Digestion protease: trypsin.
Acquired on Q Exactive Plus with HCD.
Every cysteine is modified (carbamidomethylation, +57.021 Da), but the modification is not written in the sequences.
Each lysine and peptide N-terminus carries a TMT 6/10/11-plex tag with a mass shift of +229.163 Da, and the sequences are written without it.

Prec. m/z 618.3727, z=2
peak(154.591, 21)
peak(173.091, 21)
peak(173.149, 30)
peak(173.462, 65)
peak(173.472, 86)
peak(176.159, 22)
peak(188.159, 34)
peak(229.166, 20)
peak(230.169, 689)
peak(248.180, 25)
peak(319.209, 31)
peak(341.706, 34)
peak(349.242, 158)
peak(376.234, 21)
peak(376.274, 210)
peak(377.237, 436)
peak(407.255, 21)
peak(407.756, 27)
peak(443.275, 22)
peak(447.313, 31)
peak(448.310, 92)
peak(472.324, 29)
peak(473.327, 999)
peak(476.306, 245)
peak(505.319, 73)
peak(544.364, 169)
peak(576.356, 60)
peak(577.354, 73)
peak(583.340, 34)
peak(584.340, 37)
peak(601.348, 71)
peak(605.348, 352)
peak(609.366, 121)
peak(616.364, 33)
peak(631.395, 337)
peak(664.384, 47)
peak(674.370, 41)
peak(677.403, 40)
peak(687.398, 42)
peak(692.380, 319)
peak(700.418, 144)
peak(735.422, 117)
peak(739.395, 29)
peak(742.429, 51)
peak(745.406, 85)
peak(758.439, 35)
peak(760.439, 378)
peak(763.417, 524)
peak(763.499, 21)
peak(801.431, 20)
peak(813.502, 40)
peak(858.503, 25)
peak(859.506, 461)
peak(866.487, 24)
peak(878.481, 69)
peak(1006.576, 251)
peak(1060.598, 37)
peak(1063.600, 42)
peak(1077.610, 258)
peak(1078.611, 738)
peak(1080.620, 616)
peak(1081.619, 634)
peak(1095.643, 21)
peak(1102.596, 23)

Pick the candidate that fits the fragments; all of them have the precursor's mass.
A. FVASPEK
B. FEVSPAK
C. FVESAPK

C.

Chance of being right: 99%
What each peak is: 376.274 [y1 +K] | 473.327 [y2 +P] | 544.364 [y3 +A] | 631.395 [y4 +S] | 760.439 [y5 +E] | 859.506 [y6 +V] | 377.237 [b1 +F] | 476.306 [b2 +V] | 605.348 [b3 +E] | 692.380 [b4 +S] | 763.417 [b5 +A] | 742.429 [y5-H2O] | 674.370 [b4-H2O] | 745.406 [b5-H2O] | 349.242 [a1] | 448.310 [a2] | 577.354 [a3] | 664.384 [a4] | 735.422 [a5] | 609.366 [p-H2O++] | 230.169 [whole tag]
Probable co-eluting peptide: AAGATVIATTSTAEK, 3+, precursor 617.36. Ions: 505.319 [y2] | 576.356 [y3] | 601.348 [b5] | 677.403 [y4] | 700.418 [b6] | 813.502 [b7]